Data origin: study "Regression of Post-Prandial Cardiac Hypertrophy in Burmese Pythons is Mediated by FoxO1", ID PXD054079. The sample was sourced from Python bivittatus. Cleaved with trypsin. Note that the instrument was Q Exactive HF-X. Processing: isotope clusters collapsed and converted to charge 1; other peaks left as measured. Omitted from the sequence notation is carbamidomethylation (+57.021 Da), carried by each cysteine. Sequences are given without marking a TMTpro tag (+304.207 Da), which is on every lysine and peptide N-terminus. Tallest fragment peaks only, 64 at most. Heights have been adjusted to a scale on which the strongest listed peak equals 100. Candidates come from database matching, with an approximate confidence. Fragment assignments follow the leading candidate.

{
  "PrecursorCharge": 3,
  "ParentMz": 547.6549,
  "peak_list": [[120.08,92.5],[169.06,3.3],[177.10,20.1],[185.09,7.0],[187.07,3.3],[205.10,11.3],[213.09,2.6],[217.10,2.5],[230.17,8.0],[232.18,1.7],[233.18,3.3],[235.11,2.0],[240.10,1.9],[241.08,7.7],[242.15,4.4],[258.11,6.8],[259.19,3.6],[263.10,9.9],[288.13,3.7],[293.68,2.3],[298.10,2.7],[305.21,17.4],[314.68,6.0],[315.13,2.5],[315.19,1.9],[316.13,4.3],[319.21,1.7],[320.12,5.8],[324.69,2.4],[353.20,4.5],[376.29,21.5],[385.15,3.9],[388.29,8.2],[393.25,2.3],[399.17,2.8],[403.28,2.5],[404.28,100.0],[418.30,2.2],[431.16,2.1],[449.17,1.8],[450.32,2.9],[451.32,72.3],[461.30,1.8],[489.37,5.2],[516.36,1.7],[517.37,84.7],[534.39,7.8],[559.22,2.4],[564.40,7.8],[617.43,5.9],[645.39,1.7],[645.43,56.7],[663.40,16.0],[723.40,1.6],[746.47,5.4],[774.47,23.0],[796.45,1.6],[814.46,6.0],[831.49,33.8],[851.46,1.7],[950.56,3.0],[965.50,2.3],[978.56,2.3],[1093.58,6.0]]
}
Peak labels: 451.32 y1 +K, 663.40 y3 +DP, 404.28 b1 +V, 517.37 b2 +I, 645.43 b3 +Q, 774.47 b4 +E, 831.49 b5 +G, 978.56 b6 +F, 1093.58 b7 +D, 645.39 y3-H2O, 814.46 b5-NH3, 376.29 a1, 489.37 a2, 617.43 a3, 746.47 a4, 950.56 a6, 169.06 internal-EG-H2O, 177.10 internal-GF-CO, 185.09 internal-DP-CO, 187.07 internal-EG, 205.10 internal-GF, 213.09 internal-DP, 235.11 internal-FD-CO, 240.10 internal-QE-H2O, 242.15 internal-IQ, 258.11 internal-QE, 263.10 internal-FD, 315.13 internal-QEG, 320.12 internal-GFD, 449.17 internal-EGFD, 120.08 Imm-F, 305.21 intact tag
ID: VIQEGFDPK, confident, 99%
Elemental formula: C63[13C]14H123N13[15N]4O21
Precursor mass error: -0.1 ppm
Share of listed intensity explained: 85%
Cleavages seen: 8 of 8
Neutral mass: 1639.943 Da
Order taken from the database: none